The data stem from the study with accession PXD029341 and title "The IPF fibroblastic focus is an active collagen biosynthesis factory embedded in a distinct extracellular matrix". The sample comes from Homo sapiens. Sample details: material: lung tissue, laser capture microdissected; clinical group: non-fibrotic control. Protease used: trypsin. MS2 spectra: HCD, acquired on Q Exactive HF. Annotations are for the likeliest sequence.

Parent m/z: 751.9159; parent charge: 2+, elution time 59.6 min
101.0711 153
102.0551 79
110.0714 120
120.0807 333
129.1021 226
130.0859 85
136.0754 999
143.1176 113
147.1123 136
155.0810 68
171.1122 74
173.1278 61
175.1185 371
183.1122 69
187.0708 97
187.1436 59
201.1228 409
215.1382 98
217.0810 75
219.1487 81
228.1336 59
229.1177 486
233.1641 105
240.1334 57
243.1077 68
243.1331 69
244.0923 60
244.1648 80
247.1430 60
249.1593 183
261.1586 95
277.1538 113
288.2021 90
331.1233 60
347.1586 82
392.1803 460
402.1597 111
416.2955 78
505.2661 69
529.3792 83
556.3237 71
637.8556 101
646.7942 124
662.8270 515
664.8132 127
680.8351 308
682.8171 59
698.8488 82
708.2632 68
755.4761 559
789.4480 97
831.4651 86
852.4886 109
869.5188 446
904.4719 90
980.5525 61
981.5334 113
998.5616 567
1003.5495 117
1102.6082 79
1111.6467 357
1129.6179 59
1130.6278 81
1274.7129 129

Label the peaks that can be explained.
175.1185	y(1)
288.2021	y(2)
416.2955	y(3)
529.3792	y(4)
755.4761	y(6)
869.5188	y(7)
998.5616	y(8)
1111.6467	y(9)
556.3237	y(9)^2+
1274.7129	y(10)
637.8556	y(10)^2+
229.1177	b(2)
392.1803	b(3)
505.2661	b(4)
852.4886	y(7)-17
980.5525	y(8)-18
981.5334	y(8)-17
201.1228	a(2)
215.1382	int LE-28
243.1331	int LE
244.0923	int EN
249.1593	int LY-28
277.1538	int LY
102.0551	imm(E)
136.0754	imm(Y)

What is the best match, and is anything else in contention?
DLYLENPEIKIR
How sure: 99%

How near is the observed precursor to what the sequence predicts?
Expected m/z 751.9143; deviation +2.1 ppm.

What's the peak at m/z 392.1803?
The ion at m/z 392.1803 is b(3), corresponding to the first 3 residues (DLY), charge 1+.

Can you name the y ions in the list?
y1, y2, y3, y4, y6, y7, y8, y9 and y10.